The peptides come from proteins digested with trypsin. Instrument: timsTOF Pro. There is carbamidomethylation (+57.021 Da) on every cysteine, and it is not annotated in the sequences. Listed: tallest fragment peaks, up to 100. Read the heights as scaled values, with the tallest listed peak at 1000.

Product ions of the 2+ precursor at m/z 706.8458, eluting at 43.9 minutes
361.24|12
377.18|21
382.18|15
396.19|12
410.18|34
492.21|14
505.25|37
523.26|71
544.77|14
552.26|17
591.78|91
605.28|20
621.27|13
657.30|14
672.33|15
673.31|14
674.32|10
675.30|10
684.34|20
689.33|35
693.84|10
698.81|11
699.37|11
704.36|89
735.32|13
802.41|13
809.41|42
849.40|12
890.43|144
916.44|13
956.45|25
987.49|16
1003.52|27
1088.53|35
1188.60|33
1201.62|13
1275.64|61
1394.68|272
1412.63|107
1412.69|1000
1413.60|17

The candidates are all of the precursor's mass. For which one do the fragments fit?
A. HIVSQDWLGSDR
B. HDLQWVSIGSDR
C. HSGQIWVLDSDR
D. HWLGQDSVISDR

Answer: C

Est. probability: 99%
Interpreted peaks: {"1412.69": "prec", "890.43": "y7", "704.36": "y6", "523.26": "b5", "1275.64": "y11", "505.25": "b5-H2O", "410.18": "b4", "1188.60": "y10", "1003.52": "y8", "377.18": "y3", "605.28": "y5", "492.21": "y4", "396.19": "b7-NH3++"}